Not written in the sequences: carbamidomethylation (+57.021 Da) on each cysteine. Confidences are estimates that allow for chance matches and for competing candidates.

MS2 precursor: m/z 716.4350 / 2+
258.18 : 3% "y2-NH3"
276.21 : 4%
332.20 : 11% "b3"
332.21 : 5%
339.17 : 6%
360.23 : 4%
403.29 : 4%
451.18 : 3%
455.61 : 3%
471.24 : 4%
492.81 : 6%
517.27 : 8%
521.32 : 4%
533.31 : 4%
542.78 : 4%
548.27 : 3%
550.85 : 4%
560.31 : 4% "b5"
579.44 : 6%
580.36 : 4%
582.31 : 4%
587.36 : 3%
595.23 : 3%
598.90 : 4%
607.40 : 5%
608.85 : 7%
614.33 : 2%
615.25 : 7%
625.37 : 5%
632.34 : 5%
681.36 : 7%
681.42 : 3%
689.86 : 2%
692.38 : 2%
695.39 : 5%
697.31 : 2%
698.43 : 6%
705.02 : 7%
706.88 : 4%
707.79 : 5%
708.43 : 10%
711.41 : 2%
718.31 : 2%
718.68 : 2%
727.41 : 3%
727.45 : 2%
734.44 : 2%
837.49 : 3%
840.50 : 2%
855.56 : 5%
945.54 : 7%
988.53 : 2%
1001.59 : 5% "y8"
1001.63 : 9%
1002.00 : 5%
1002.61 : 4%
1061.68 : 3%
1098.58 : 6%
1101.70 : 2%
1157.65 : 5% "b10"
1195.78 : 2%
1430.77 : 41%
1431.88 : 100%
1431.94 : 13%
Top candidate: AFLVEEQKIVKK
Match probability: 90%
Also possible: none found
Formula: C67H114N16O18
Calculated monoisotopic mass: 1430.8497 Da
Matched intensity: 7%
Cleavages seen: 4 of 11
Neutral mass: 1430.855 Da

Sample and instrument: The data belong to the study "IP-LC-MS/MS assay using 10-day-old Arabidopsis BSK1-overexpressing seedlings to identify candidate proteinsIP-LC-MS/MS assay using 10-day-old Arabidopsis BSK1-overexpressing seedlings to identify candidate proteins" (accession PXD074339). Species: Arabidopsis thaliana. Experimental condition: material: seedlings; time: 10 days; extract: anti-GFP immunoprecipitation. The enzyme used for digestion was trypsin. The fragmentation method was CID, and the measurements were made on timsTOF Pro.